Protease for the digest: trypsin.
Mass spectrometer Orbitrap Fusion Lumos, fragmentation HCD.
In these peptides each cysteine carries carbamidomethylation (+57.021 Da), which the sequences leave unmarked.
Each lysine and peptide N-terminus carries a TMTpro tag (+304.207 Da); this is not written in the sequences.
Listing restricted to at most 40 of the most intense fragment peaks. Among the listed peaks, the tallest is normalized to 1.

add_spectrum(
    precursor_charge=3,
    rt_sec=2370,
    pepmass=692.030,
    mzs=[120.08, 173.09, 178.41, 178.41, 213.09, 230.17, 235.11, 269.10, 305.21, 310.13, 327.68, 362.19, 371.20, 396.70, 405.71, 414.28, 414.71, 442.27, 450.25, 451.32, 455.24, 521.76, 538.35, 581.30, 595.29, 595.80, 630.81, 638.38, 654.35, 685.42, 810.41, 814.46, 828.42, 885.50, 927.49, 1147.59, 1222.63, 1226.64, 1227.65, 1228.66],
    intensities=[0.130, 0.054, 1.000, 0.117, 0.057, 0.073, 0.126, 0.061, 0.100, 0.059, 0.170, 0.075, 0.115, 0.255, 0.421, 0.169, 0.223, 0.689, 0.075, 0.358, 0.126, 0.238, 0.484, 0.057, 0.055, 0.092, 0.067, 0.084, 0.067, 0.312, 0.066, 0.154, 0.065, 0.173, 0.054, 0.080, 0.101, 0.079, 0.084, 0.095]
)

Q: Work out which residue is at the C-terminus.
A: That is lysine (K).

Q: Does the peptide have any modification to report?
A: The answer is yes: deamidation on N7.

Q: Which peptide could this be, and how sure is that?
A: HPDSSVN(+0.98)FAEFSK 0.99

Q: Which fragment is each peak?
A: 442.27: b1+; 538.35: y2+; 405.71: b5-H2O++; 451.32: y1+; 685.42: y3+; 521.76: b7++; 414.71: b5++; 885.50: y5+; 327.68: b3++; 414.28: a1+; 814.46: y4+; 120.08: immonium F; 235.11: internal FS; 455.24: b6-H2O++; 371.20: b4++; 305.21: intact tag; 1228.66: y8-H2O+; 1147.59: y7+; 362.19: b4-H2O++; 630.81: b9++; 654.35: b3+; 810.41: b5-H2O+; 828.42: b5+; 213.09: internal PD; 595.29: b8++; 927.49: b6+